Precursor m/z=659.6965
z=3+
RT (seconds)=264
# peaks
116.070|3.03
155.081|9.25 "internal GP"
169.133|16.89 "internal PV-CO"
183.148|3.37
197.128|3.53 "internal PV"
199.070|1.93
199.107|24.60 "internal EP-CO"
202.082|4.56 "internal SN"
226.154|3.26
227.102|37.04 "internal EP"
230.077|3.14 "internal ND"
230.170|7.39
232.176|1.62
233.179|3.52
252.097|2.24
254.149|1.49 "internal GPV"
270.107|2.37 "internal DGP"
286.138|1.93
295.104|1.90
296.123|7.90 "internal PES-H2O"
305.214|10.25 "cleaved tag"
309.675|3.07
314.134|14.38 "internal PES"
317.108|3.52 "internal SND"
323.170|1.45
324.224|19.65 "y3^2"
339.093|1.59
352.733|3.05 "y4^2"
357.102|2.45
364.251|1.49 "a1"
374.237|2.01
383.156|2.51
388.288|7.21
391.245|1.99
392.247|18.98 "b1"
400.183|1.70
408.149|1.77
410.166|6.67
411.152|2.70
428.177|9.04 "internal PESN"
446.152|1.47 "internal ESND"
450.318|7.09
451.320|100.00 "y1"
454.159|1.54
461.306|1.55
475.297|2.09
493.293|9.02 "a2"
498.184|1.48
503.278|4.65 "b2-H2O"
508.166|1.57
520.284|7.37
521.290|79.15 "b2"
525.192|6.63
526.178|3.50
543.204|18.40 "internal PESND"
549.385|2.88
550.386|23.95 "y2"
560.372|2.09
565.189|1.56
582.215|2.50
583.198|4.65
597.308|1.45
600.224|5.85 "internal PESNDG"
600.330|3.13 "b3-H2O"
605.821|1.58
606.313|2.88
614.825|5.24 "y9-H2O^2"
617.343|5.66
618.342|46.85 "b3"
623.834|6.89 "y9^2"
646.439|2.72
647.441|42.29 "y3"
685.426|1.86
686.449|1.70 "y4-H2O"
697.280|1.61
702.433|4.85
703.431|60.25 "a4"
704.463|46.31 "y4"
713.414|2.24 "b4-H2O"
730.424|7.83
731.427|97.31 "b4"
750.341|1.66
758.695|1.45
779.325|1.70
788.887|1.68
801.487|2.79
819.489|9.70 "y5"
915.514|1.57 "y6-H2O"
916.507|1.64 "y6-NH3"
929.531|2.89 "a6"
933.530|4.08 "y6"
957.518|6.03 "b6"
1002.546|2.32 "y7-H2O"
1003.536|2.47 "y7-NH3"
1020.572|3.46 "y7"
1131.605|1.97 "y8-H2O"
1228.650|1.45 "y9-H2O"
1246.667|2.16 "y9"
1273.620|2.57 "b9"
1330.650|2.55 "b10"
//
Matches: {"(+304.21)-SEPIPESNDGPVK(+304.21)": 0.99}
Modifications: a TMTpro tag on the N-terminus and a TMTpro tag on K13
Explained intensity: 84%
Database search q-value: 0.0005
Measured neutral mass: 1976.068 Da

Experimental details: Species of origin: Homo sapiens. The sample: run type: fraction series; material: spinal cord tissue; extract: high-pH reversed-phase peptide fraction; fraction: 49. The enzyme used for digestion was trypsin. Recorded with HCD fragmentation (instrument: Orbitrap Astral).